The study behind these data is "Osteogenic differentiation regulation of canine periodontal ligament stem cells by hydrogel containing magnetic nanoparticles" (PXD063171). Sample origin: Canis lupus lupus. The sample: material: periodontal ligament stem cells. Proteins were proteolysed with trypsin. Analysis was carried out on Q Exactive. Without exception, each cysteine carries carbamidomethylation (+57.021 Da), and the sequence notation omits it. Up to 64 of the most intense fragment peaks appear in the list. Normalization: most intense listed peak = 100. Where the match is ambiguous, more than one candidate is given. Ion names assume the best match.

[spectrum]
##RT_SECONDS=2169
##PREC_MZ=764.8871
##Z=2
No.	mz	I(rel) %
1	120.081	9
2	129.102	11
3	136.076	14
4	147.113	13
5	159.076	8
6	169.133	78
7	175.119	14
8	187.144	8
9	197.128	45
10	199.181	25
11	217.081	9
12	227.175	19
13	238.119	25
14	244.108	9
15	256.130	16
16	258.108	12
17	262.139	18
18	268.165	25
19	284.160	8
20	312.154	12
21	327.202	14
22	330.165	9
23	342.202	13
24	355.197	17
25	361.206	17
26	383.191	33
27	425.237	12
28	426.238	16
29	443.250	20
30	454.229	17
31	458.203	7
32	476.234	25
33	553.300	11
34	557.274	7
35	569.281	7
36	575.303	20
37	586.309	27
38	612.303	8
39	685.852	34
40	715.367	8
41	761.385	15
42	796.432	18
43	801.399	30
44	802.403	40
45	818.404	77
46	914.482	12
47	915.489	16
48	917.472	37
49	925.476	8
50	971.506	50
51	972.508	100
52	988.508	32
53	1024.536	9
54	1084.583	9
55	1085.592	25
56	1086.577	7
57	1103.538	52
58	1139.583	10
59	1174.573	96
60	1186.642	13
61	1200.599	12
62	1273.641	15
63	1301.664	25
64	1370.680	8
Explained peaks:
y1: 147.11
y2: 262.14
y3: 361.21
y4: 476.23
y5: 575.30
y6: 761.39
y7: 818.40
y8: 917.47
y9: 988.51
y10: 1103.54
y11: 1174.57
y12: 1273.64
y13++: 685.85
b2: 159.08
b3: 256.13
b4: 355.20
b5: 426.24
b7: 612.30
y1-H2O: 129.10
b3-H2O: 238.12
a4: 327.20
internal ADA: 258.11
internal PVA: 268.17
internal SPV: 284.16
internal PVAD: 383.19
internal PVADA: 454.23
internal GWVD: 458.20
internal PVADAV: 553.30
Sequence: ASPVADAVGWVDVDK
Assignment confidence: 0.99
Other possibilities: none close
Calculated mass: 1527.7569 Da | Matched intensity: 48% | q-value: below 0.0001 | Protein's organism: Canis lupus | Residues the ladder does not order: A1-S2
Probable second peptide in the scan: LLDTIGISQPQWR/2 at m/z 763.92, with y1 175.12, b2 227.18, b3 342.20, b4 443.25, y4 586.31, y6 801.40, y7 914.48, y8 971.51, y9 1084.58